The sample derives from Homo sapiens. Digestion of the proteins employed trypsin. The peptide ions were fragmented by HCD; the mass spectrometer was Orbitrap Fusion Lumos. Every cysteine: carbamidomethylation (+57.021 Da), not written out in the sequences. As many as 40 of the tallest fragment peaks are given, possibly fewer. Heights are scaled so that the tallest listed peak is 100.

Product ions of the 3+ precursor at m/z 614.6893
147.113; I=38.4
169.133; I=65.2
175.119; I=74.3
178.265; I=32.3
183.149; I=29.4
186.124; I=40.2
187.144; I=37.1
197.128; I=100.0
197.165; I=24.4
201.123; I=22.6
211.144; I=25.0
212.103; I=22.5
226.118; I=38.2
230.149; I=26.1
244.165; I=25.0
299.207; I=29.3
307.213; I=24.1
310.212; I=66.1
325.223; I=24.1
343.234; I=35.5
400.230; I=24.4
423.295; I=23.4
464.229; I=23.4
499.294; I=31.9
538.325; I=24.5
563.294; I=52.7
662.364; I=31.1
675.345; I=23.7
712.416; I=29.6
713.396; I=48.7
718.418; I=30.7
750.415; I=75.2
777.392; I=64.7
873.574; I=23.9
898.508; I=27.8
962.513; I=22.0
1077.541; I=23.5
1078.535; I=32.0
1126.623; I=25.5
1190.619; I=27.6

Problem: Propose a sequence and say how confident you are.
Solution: KTIPVILDGKDVVAM[Oxidation]AR
Assignment confidence: firm
Other possibilities: nothing close

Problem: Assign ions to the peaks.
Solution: 175.12 y1, 230.15 b2, 310.21 int. IPV, 325.22 b3-H2O, 343.23 b3, 400.23 y4-CH4SO, 423.30 int. IPVI, 464.23 y4, 538.33 int. PVILD, 563.29 y5, 662.36 y6, 713.40 y7-CH4SO, 718.42 y14-CH4SO²⁺, 750.42 y14²⁺, 777.39 y7, 898.51 y9-CH4SO, 962.51 y9, 1077.54 y10, 1126.62 y11-CH4SO, 1190.62 y11

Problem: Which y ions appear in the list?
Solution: y1, y4, y5, y6, y7, y9, y10, y11 and y14.